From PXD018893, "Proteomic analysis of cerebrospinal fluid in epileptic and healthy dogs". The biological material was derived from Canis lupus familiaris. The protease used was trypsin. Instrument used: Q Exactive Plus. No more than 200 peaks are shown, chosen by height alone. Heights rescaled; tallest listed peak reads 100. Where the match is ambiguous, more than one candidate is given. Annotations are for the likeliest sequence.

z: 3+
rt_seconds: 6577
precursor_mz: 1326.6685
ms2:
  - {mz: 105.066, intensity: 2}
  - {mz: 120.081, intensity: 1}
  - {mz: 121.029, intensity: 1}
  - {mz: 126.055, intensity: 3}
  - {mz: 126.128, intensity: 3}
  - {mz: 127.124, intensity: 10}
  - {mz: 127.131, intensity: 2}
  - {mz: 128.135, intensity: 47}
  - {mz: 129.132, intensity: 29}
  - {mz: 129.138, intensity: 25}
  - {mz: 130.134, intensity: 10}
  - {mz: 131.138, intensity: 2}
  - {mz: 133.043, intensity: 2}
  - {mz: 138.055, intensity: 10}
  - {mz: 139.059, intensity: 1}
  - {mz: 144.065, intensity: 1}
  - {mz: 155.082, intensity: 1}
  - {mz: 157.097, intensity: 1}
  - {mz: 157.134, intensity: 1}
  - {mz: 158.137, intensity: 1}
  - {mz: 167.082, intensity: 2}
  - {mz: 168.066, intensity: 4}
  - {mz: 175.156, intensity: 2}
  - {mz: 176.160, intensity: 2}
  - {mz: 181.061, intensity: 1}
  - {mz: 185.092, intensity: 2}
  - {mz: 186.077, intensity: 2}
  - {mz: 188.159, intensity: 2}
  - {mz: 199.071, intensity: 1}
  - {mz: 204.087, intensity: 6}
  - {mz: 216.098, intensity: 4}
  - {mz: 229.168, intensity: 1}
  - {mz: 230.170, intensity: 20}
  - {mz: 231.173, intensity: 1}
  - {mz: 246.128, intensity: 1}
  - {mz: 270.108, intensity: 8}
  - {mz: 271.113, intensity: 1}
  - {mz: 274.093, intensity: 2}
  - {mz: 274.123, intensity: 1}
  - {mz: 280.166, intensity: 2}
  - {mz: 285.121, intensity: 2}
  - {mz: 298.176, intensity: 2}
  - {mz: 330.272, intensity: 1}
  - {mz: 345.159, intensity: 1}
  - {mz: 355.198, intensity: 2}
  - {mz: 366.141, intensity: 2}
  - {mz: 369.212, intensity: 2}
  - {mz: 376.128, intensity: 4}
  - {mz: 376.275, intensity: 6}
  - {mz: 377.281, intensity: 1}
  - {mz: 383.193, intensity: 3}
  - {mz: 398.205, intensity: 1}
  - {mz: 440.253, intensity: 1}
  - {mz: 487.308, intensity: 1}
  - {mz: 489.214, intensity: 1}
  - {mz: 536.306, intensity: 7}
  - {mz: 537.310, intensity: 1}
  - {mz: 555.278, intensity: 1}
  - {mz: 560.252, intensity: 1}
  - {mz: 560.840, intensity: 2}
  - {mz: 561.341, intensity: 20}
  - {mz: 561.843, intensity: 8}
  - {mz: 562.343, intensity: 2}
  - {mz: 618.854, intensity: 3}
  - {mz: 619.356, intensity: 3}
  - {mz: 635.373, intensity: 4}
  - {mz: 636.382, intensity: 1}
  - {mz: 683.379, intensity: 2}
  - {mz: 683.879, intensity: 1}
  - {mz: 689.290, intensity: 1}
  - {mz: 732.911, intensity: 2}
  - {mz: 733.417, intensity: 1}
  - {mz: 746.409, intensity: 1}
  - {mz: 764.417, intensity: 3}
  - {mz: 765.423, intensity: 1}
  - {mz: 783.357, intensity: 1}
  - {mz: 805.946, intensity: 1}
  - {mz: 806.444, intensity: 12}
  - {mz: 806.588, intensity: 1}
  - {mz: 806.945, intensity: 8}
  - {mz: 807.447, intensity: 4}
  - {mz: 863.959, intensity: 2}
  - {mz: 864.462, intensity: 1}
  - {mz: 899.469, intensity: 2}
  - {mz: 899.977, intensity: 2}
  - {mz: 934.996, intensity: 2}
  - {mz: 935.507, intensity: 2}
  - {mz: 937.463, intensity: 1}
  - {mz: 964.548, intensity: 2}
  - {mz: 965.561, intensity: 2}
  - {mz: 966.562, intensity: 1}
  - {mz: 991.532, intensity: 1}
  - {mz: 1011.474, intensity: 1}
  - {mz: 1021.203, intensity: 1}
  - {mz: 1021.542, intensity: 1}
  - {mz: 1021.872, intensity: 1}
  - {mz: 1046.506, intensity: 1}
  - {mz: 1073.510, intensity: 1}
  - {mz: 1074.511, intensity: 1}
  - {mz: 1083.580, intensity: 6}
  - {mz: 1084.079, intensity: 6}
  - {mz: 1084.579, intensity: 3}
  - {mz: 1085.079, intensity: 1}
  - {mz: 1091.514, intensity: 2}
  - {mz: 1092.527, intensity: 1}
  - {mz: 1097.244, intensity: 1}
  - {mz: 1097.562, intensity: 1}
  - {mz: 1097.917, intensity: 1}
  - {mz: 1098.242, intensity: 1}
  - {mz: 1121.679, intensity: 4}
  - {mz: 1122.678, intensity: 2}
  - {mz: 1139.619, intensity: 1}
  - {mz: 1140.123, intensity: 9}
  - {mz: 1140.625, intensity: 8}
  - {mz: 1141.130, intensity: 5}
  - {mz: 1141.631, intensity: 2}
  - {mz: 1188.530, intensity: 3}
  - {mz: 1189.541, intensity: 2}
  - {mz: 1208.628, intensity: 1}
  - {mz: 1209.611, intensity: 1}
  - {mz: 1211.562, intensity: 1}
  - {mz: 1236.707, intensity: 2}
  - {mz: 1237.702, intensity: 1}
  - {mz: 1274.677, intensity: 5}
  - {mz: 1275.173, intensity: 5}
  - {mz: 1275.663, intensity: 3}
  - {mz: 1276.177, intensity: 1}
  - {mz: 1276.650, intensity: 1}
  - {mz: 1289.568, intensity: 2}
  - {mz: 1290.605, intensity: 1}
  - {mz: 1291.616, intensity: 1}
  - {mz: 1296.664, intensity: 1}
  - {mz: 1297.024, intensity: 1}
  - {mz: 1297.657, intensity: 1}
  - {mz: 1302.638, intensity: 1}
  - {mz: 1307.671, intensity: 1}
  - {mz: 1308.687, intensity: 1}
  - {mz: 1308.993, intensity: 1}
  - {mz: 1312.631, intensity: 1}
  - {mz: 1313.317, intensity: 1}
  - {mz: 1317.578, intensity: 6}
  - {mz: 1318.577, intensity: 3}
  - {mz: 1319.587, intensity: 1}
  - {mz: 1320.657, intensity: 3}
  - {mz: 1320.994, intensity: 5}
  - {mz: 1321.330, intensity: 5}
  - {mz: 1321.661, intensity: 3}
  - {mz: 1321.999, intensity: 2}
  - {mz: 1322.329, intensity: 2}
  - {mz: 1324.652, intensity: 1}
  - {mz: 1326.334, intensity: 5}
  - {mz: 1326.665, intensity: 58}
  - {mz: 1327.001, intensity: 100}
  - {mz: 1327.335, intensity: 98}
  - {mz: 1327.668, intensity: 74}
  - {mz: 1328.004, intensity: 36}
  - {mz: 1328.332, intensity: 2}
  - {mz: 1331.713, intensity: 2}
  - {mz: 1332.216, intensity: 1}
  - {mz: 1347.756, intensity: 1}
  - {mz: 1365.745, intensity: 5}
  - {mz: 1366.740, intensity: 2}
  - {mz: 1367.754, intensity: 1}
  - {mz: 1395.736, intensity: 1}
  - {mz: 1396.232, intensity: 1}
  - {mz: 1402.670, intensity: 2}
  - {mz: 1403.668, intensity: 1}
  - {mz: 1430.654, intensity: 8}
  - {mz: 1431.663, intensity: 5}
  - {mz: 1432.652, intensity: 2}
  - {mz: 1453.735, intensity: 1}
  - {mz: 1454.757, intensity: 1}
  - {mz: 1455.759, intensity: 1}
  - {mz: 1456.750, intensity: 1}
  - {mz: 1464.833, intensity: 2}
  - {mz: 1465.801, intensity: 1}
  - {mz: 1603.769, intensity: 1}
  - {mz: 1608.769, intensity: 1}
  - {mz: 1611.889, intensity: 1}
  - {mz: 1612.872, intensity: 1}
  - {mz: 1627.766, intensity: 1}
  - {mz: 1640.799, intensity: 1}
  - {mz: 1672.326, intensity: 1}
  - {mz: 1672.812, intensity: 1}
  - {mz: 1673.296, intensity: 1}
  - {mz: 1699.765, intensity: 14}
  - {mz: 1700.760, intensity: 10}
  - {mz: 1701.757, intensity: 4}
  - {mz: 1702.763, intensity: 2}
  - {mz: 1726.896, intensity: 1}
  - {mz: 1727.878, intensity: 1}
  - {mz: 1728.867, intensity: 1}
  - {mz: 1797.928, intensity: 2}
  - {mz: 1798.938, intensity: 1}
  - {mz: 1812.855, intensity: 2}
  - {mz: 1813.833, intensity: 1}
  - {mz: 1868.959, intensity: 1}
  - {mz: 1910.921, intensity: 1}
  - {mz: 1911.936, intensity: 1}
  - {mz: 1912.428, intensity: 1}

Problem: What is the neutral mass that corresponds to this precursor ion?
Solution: Taking the proton mass 1.00728 off the m/z and then multiplying by 3 gives 3976.984 Da.

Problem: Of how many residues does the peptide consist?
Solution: Number of residues: 31.

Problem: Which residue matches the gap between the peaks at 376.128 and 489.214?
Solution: For a gap of 113.086, the match is leucine or isoleucine (L/I), with residue mass 113.084.

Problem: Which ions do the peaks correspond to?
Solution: 376.275 is y1 +K(tmt) | 536.306 is y2 +C(cam) | 635.373 is y3 +V | 764.417 is y4 +E | 1121.679 is y5 +K(tmt) | 561.341 is y5^2 | 1236.707 is y6 +D | 618.854 is y6^2 | 1365.745 is y7 +E | 683.379 is y7^2 | 1464.833 is y8 +V | 732.911 is y8^2 | 1611.889 is y9 +F | 806.444 is y9^2 | 1726.896 is y10 +D | 863.959 is y10^2 | 1797.928 is y11 +A | 899.469 is y11^2 | 1868.959 is y12 +A | 934.996 is y12^2 | 991.532 is y13^2 +L | 1083.580 is y15^2 +PS | 1140.123 is y16^2 +L | 1274.677 is y19^2 +PGD | 1395.736 is y21^2 +EL | 1297.657 is y30^3 | 216.098 is b2 +SQ | 376.128 is b3 +C(cam) | 489.214 is b4 +L | 560.252 is b5 +A | 689.290 is b6 +E | 1073.510 is b9 +VER | 1188.530 is b10 +D | 1317.578 is b11 +E | 1430.654 is b12 +L | 1699.765 is b15 +PGD | 1812.855 is b16 +L | 1672.326 is b28^2 | 746.409 is y4-18 | 1347.756 is y7-18 | 199.071 is b2-17 | 1046.506 is b19-18^2 | 1402.670 is a12 | 1320.657 is prec-18^3 | 1326.665 is prec^3 | 155.082 is PG internal | 157.097 is PS-28 internal | 167.082 is PS-18 internal | 185.092 is PS internal | 246.128 is C(cam)L-28 internal | 270.108 is PGD internal | 274.123 is C(cam)L internal | 280.166 is LPS-18 internal | 298.176 is LPS internal | 345.159 is C(cam)LA internal | 369.212 is PSLA internal | 383.193 is LPGD internal | 440.253 is PSLAA internal | 487.308 is K(tmt)E internal | 555.278 is PSLAAD internal | 120.081 is Imm-F | 133.043 is Imm-C(cam) | 230.170 is whole tag | 126.128 is reporter | 127.124 is reporter | 127.131 is reporter | 128.135 is reporter | 129.132 is reporter | 129.138 is reporter | 130.134 is reporter | 131.138 is reporter | 231.173 is whole tag 13C | 271.113 is PGD internal 13C | 377.281 is y1 13C | 537.310 is y2 13C | 561.843 is y5^2 13C | 562.343 is y5^2 13C2 | 619.356 is y6^2 13C | 636.382 is y3 13C | 683.879 is y7^2 13C | 733.417 is y8^2 13C | 765.423 is y4 13C | 806.945 is y9^2 13C | 807.447 is y9^2 13C2 | 864.462 is y10^2 13C | 899.977 is y11^2 13C | 1074.511 is b9 13C | 1084.079 is y15^2 13C | 1084.579 is y15^2 13C2 | 1085.079 is y15^2 13C3 | 1122.678 is y5 13C | 1140.625 is y16^2 13C | 1141.130 is y16^2 13C2 | 1141.631 is y16^2 13C3 | 1189.541 is b10 13C | 1237.702 is y6 13C | 1275.173 is y19^2 13C | 1318.577 is b11 13C | 1319.587 is b11 13C2 | 1320.994 is prec-18^3 13C | 1321.330 is prec-18^3 13C2 | 1321.661 is prec-18^3 13C3 | 1327.001 is prec^3 13C | 1327.335 is prec^3 13C2 | 1327.668 is prec^3 13C3 | 1366.740 is y7 13C | 1367.754 is y7 13C2 | 1396.232 is y21^2 13C | 1403.668 is a12 13C | 1431.663 is b12 13C | 1700.760 is b15 13C | 1701.757 is b15 13C2 | 1702.763 is b15 13C3 | 1798.938 is y11 13C

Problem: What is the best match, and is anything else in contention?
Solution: SQC(cam)LAEVERDELPGDLPSLAADFVEDK(tmt)EVC(cam)K(tmt)
Est. probability: 99%